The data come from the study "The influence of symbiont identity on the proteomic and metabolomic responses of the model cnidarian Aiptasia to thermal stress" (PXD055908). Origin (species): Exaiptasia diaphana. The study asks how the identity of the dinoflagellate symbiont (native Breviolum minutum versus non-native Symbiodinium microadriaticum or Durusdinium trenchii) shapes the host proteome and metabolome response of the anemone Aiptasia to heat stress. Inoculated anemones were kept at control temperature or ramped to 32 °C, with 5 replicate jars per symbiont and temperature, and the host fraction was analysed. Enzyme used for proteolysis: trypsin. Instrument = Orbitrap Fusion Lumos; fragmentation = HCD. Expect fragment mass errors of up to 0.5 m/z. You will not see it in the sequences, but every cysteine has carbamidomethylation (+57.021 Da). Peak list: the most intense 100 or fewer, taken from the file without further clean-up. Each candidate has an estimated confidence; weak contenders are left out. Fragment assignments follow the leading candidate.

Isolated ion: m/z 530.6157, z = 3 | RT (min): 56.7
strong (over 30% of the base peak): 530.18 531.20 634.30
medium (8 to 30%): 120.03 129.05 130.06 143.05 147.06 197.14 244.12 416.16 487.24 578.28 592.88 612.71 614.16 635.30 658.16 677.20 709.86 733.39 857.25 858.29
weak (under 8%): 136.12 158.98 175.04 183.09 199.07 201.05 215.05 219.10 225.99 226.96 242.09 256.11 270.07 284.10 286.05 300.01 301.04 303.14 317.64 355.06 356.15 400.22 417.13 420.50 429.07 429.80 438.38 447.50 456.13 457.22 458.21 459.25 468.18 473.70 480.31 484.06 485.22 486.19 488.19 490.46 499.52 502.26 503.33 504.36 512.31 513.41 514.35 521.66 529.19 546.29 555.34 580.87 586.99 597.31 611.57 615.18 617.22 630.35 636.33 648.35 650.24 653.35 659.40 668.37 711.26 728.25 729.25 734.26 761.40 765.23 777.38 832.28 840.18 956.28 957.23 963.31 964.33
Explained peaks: 175.04 y1+ +R, 303.14 y2+ +Q, 416.16 y3+ +L, 487.24 y4+ +A, 634.30 y5+ +F, 733.39 y6+ +V, 486.19 b4+, 614.16 b5+ +Q, 728.25 b6+ +N, 857.25 b7+ +E, 429.07 b7++, 286.05 y2-NH3+, 617.22 y5-NH3+, 355.06 b3-H2O+, 468.18 b4-H2O+, 597.31 b5-NH3+, 458.21 a4+, 244.12 b2+ or y4++, 120.03 imm F, 417.13 y3+ isotope, 488.19 y4+ isotope, 615.18 b5+ isotope, 635.30 y5+ isotope, 734.26 y6+ isotope, 858.29 b7+ isotope
Candidate: KDELQNEVFALQR (prob. 0.99)
Mods: none
Elemental formula: C69H112N20O23
Intensity explained: 33%
Bonds covered: 9 of 12
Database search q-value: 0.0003
Order taken from the database: K1-L4